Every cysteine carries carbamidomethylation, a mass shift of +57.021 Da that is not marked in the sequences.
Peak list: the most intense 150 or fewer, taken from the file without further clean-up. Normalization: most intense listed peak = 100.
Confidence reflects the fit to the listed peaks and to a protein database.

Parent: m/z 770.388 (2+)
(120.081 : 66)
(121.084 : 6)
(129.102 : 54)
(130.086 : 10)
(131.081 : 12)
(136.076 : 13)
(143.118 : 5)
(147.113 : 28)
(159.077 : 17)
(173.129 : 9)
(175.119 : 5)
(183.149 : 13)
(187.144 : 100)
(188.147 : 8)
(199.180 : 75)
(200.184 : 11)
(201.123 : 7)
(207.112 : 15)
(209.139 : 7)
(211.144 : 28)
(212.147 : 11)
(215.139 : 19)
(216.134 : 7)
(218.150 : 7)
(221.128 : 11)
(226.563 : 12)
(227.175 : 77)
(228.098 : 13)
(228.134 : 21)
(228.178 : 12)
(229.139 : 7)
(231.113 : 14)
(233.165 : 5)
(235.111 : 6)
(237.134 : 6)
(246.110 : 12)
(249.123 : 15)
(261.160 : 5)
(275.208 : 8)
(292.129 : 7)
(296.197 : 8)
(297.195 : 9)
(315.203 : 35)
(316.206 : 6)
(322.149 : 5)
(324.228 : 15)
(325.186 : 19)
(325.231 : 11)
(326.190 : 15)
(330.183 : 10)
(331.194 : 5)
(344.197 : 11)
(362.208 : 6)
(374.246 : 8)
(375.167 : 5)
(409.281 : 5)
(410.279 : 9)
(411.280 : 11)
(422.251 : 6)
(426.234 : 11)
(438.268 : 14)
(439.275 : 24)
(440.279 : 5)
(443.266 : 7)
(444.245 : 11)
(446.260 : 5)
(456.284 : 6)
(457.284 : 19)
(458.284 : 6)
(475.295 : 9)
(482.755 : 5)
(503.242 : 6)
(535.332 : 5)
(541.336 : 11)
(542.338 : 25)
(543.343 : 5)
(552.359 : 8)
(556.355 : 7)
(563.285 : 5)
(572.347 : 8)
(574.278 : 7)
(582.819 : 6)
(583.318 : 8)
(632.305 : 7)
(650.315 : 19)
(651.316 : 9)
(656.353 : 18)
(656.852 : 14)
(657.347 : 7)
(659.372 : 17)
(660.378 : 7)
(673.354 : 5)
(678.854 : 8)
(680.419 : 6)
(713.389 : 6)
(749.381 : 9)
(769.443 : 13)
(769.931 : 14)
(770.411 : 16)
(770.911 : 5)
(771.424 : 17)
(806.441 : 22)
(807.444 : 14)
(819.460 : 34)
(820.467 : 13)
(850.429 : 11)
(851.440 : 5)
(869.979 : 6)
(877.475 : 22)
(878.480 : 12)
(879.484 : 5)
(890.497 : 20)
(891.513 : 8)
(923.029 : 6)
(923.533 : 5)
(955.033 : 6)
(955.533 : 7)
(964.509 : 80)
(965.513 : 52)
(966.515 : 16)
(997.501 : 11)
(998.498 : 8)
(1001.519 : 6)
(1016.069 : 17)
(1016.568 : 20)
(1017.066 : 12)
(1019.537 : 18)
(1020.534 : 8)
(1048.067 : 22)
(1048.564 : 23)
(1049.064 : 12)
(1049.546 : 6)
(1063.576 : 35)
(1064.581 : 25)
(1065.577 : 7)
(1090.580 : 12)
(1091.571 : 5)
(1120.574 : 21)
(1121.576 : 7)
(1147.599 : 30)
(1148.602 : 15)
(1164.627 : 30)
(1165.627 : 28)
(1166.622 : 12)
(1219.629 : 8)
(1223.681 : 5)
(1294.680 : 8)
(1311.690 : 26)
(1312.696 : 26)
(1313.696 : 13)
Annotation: 147.113 y1, 446.260 y4, 819.460 y7, 890.497 y8, 1019.537 y9, 1090.580 y10, 1147.599 y11, 159.077 b2, 246.110 b3, 129.102 y1-H2O, 130.086 y1-NH3, 228.098 b3-H2O, 375.167 b4-H2O, 131.081 a2, 120.081 imm. F, 136.076 imm. Y, 121.084 imm. F+i, 820.467 y7+i, 1020.534 y9+i, 1148.602 y11+i
Hits:
1) SASFGAEAPLYEAVK	98%
PTMs: none
Formula: C70H106N16O23
Monoisotopic mass: 1538.7617 Da
Protein: Pyruvate synthase subunit PorA (Ferpe_1201, H9UCP6)
Position in protein: 322-336
Residues whose order the peaks leave open: S1-A2, P9-Y11, E12-V14

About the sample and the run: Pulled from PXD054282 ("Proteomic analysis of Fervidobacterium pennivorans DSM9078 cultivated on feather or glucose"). Organism: Fervidobacterium pennivorans DSM 9078. Conditions of this sample: strain: DSM 9078; genome: CP003260. Proteins were proteolysed with trypsin. The mass spectrometer used for acquisition was Orbitrap Exploris 480.